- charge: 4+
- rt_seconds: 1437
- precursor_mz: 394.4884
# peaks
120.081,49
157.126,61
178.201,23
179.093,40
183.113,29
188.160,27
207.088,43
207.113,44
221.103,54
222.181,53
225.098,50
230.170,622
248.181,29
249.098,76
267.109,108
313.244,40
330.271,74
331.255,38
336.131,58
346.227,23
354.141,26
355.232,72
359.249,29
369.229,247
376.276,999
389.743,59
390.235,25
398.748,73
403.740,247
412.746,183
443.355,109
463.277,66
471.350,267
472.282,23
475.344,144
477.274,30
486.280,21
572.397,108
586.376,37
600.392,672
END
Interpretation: K[+229.1629]IEHSFEVK[+229.1629] (0.75); alternatively [+229.1629]-KIEHSFEVK[+229.1629] (0.25)
The fragments leave the site open.
Explained peaks under the best match: 376.276 y1, 475.344 y2, 471.350 b2, 600.392 b3, 369.229 b4^2, 412.746 b5^2, 486.280 b6^2, 359.249 y1-NH3, 586.376 y3-H2O, 403.740 b5-H2O^2, 477.274 b6-H2O^2, 330.271 a1, 443.355 a2, 572.397 a3, 390.235 p-NH3^4, 207.088 internal HS-H2O, 225.098 internal HS, 249.098 internal EH-H2O, 267.109 internal EH, 336.131 internal EHS-H2O, 354.141 internal EHS, 120.081 Imm-F, 230.170 tag ion

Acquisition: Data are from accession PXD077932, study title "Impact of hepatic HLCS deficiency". The sample derives from Mus musculus. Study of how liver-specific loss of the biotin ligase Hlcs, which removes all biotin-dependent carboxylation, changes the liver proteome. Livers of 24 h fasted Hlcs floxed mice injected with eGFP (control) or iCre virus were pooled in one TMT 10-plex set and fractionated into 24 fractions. Recorded for this sample: run type: fraction series; material: liver; genotype: Hlcs floxed; time: 24 h fasted; tmt mix: eGFP-injected control and iCre-injected Hlcs liver knockout; fraction: 2. Cleavage enzyme: trypsin. Fragmentation by HCD; spectra measured on Orbitrap Fusion Lumos.